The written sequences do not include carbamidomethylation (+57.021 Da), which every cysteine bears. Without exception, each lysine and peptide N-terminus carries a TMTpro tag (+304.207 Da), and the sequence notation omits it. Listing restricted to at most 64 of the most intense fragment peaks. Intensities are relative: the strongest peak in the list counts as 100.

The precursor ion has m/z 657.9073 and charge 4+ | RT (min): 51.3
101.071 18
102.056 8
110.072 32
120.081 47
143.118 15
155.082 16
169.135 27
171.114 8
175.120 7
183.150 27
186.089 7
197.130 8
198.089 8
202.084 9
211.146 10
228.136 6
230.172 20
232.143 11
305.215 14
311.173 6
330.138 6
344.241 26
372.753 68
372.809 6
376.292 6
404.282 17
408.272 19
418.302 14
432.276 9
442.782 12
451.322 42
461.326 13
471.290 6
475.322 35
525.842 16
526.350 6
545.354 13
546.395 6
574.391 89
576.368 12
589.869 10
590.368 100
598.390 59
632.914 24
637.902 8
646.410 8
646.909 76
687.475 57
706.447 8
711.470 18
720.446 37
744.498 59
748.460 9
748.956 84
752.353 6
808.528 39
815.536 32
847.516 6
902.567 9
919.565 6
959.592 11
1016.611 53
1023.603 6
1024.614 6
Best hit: IAKEEIFGPVQPLFK, very high, 99%
Explained intensity: 41%
Backbone bonds with an ion: 11 of 14
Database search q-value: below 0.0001
From protein: Aldehyde dehydrogenase X, mitochondrial (Aldh1b1, Q9CZS1)
Location: 414-428
Measured neutral mass: 2627.600 Da
Ion assignments:
101.071 18 imm. Q
102.056 8 imm. E
110.072 32 unassigned
120.081 47 imm. F
143.118 15 unassigned
155.082 16 unassigned
169.135 27 unassigned
171.114 8 unassigned
175.120 7 unassigned
183.150 27 unassigned
186.089 7 unassigned
197.130 8 unassigned
198.089 8 unassigned
202.084 9 unassigned
211.146 10 unassigned
228.136 6 unassigned
230.172 20 unassigned
232.143 11 unassigned
305.215 14 cleaved tag
311.173 6 unassigned
330.138 6 unassigned
344.241 26 unassigned
372.753 68 unassigned
372.809 6 unassigned
376.292 6 unassigned
404.282 17 unassigned
408.272 19 unassigned
418.302 14 b1
432.276 9 unassigned
442.782 12 unassigned
451.322 42 y1
461.326 13 b3++
471.290 6 unassigned
475.322 35 unassigned
525.842 16 b4++
526.350 6 unassigned
545.354 13 unassigned
546.395 6 unassigned
574.391 89 unassigned
576.368 12 unassigned
589.869 10 unassigned
590.368 100 b5++
598.390 59 y2
632.914 24 unassigned
637.902 8 b6-H2O++
646.410 8 unassigned
646.909 76 b6++
687.475 57 unassigned
706.447 8 unassigned
711.470 18 y3
720.446 37 b7++
744.498 59 unassigned
748.460 9 unassigned
748.956 84 b8++
752.353 6 unassigned
808.528 39 y4
815.536 32 unassigned
847.516 6 unassigned
902.567 9 unassigned
919.565 6 y5-NH3
959.592 11 unassigned
1016.611 53 unassigned
1023.603 6 unassigned
1024.614 6 unassigned

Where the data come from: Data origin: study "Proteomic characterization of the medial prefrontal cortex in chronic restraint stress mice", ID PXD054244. The sample comes from Mus musculus. The sample: material: medial prefrontal cortex. Proteins were proteolysed with trypsin. Run on Orbitrap Fusion Lumos.